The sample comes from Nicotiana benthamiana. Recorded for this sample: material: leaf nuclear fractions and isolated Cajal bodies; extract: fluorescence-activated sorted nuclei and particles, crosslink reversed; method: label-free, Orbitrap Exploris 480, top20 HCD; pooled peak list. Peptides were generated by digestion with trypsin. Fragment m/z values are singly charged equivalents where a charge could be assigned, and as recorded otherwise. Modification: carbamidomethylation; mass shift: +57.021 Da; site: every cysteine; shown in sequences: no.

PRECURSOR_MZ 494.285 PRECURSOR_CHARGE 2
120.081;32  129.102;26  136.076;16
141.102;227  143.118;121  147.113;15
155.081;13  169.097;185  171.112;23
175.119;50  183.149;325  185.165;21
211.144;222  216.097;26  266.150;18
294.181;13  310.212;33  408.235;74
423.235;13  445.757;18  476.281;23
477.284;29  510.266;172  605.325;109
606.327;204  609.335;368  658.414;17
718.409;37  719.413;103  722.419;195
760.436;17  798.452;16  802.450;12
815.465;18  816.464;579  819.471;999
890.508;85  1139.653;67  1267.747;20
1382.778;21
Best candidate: PAPLVSTFR, probability 0.99
Modifications: none
Calculated mass: 986.5549 Da
Matched intensity: 65%
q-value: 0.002
Observed mass: 986.555 Da
Peak annotations: 120.081 -> F immonium, 141.102 -> a2, 169.097 -> b2, 175.119 -> y1, 183.149 -> int PL-CO, 211.144 -> int PL, 266.150 -> b3, 310.212 -> int PLV, 423.235 -> y3, 445.757 -> y8++, 510.266 -> y4, 609.335 -> y5, 722.419 -> y6, 802.450 -> y7-NH3, 819.471 -> y7, 890.508 -> y8